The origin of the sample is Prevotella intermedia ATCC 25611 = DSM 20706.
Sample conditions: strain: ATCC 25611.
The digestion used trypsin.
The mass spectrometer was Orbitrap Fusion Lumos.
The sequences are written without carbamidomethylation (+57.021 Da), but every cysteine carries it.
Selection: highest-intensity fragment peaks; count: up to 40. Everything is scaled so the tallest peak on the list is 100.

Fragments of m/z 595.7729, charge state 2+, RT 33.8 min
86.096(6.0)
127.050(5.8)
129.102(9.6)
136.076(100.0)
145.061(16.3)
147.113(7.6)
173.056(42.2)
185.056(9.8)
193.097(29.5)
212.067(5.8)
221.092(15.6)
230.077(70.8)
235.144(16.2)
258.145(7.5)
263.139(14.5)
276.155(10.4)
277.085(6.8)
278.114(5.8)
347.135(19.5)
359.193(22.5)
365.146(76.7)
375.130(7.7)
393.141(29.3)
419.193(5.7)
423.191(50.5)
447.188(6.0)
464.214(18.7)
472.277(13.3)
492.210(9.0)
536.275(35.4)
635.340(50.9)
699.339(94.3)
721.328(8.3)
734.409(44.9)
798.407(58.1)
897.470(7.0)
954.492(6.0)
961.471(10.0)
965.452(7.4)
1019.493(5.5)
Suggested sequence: N(deam)GGYVYIM(ox)EK, 98%
Modifications: deamidation on N1 and oxidation on M8 | Calculated mass: 1189.5325 Da | Precursor mass error: -1.1 ppm | Intensity explained: 93% | Bonds covered: 8 of 9 | Measured neutral mass: 1189.531 Da | Order taken from the database: N1-G2
Labelled peaks: y1 = 147.11, y2 = 276.16, y3 = 423.19, y4 = 536.28, y5 = 699.34, y6 = 798.41, y7 = 961.47, b2 = 173.06, b3 = 230.08, b4 = 393.14, b5 = 492.21, y1-18 = 129.10, y2-18 = 258.15, y3-64 = 359.19, y4-64 = 472.28, y5-64 = 635.34, y6-64 = 734.41, y7-64 = 897.47, y8-64 = 954.49, b3-18 = 212.07, b4-18 = 375.13, a2 = 145.06, a4 = 365.15, a5 = 464.21, internal GY-28 = 193.10, internal GY = 221.09, internal YV-28 = 235.14, internal YV = 263.14, internal M(ox)E = 277.09, internal GGY = 278.11, Imm-L/I = 86.10, Imm-Y = 136.08